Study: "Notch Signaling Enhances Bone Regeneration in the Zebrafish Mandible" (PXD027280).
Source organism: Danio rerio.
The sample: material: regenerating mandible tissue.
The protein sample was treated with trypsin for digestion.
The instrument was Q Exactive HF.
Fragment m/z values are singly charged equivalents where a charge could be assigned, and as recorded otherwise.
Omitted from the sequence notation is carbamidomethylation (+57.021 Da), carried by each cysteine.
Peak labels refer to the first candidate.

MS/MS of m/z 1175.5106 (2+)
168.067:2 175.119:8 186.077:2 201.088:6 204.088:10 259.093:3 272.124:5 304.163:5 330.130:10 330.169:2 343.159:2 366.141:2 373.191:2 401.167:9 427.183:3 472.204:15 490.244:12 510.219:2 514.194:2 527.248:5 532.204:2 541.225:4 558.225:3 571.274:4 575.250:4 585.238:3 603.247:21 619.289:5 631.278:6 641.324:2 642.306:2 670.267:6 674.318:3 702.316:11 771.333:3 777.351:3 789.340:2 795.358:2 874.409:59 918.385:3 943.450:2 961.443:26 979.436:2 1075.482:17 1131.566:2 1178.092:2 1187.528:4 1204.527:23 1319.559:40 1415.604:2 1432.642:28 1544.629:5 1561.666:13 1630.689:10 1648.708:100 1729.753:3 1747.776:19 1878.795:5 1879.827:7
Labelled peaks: y(1) at 175.12, int. AE at 201.09, int. EE at 259.09, b(3) at 272.12, y(2) at 304.16, int. AEE at 330.13, int. SEL at 330.17, int. SPGT at 343.16, b(4) at 401.17, b(5) at 472.20, y(3) at 490.24, a(6) at 575.25, b(6)-H2O at 585.24, b(6) at 603.25, y(4) at 619.29, a(7) at 674.32, b(7) at 702.32, b(8)-H2O at 771.33, y(6) at 777.35, b(8) at 789.34, y(7) at 874.41, b(9) at 918.39, y(8) at 961.44, y(9) at 1075.48, y(10) at 1204.53, y(11) at 1319.56, y(12)-NH3 at 1415.60, y(12) at 1432.64, y(13)-NH3 at 1544.63, y(13) at 1561.67, b(16) at 1630.69, y(14) at 1648.71, y(15)-H2O at 1729.75, y(15) at 1747.78, y(16) at 1878.80
What it could be:
* AAEEAMVSELDENSPGTEWER, near certain
Modified residues: none | Theoretical neutral mass: 2349.0067 Da | Mass error: -0.0 ppm | Explained intensity: 86% | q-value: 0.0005 | Protein's organism: Danio rerio | Precursor neutral mass: 2349.007 Da | Order not fixed by the main ion series: A1-E3